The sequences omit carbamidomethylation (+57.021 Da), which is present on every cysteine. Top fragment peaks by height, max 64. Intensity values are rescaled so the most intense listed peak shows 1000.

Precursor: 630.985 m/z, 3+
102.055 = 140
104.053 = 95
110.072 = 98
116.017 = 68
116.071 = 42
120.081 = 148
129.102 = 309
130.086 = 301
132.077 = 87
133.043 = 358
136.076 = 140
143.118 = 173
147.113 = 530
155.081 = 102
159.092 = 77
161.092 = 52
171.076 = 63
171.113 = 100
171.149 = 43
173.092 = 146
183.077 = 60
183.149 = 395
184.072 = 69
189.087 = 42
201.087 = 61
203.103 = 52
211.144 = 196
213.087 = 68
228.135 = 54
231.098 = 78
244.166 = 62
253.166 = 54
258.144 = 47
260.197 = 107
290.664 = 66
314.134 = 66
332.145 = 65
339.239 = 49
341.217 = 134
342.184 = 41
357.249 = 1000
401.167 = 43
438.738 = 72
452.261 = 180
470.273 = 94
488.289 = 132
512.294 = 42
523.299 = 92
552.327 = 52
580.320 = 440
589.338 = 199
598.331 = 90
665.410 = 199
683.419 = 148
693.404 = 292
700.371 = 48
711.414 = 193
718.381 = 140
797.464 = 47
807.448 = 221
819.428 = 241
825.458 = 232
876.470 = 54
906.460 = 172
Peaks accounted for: 147.113 (y1) | 260.197 (y2) | 357.249 (y3) | 488.289 (y4) | 589.338 (y5) | 718.381 (y6) | 819.428 (y7) | 906.460 (y8) | 201.087 (b2) | 470.273 (b4) | 598.331 (b6) | 711.414 (b7) | 825.458 (b8) | 129.102 (y1-H2O) | 130.086 (y1-NH3) | 339.239 (y3-H2O) | 700.371 (y6-H2O) | 183.077 (b2-H2O) | 452.261 (b4-H2O) | 523.299 (b5-H2O) | 580.320 (b6-H2O) | 290.664 (b6-H2O^2) | 693.404 (b7-H2O) | 807.448 (b8-H2O) | 102.055 (a1) | 173.092 (a2) | 683.419 (a7) | 797.464 (a8) | 143.118 (int. GL-CO) | 161.092 (int. ST-CO) | 171.076 (int. ST-H2O) | 171.113 (int. GL) | 183.149 (int. PI-CO) | 189.087 (int. ST) | 203.103 (int. TE-CO) | 211.144 (int. PI) | 213.087 (int. TE-H2O) | 228.135 (int. LN) | 231.098 (int. TE) | 314.134 (int. TET-H2O) | 332.145 (int. TET) | 342.184 (int. MPI) | 104.053 (M immonium) | 133.043 (C(cam) immonium)
What it could be:
1. EALRAGLNCSTETMPIK [secure, 99%]
Theoretical neutral mass: 1889.9339 Da
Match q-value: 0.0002
Source protein: Eukaryotic translation initiation factor 2 subunit 1 (Eif2s1, Q6ZWX6)
Residues: 210-226
Protein's organism: Mus musculus
Residues whose order the peaks leave open: E1-A2, L3-R4, A5-G6

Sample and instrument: The sample was obtained from Mus musculus. The study measures protein turnover and expression of intestinal epithelial cell proteins in mice by in vivo stable isotope labelling over time. Five intestinal segments are compared, and germ-free mice are compared with conventionally raised mice. Conditions of this sample: fraction: SAX fraction pH 11. Peptides were generated by digestion with trypsin. These are HCD spectra.